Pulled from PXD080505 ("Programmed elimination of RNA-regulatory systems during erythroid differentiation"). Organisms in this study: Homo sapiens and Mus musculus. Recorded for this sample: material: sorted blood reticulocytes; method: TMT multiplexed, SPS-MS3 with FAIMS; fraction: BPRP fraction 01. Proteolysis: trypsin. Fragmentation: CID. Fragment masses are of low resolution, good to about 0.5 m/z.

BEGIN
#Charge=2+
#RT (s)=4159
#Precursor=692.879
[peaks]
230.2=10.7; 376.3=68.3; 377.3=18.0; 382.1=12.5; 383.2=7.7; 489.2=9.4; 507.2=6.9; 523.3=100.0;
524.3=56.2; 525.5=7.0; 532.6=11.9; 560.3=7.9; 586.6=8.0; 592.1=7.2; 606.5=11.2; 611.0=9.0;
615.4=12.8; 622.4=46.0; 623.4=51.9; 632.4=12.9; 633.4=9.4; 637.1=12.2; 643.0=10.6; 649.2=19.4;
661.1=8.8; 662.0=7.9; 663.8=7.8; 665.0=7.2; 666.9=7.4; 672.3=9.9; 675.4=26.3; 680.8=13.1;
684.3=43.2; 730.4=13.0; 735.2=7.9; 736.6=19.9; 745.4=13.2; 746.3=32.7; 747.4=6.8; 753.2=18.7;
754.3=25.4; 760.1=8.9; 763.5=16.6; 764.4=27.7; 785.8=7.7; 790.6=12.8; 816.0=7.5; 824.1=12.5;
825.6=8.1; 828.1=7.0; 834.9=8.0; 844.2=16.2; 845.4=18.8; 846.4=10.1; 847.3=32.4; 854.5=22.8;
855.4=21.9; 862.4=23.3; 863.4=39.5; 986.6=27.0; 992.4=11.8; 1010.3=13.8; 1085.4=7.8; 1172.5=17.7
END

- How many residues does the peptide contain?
  10 residues in total.

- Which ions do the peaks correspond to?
  y1 +K[+229.1629]: 376.3
y2 +F: 523.3
y3 +V: 622.4
y5 +TM: 854.5
b6: 632.4
b8 +MV: 862.4
b4-18: 382.1
b7-18: 745.4
b7-17: 746.3
b8-17: 845.4
b9-17: 992.4
y1 isotope: 377.3
b7-17 isotope: 747.4
b8-17 isotope: 846.4

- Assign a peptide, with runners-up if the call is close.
  #1 NVSVMTMVFK[+229.1629] | 99%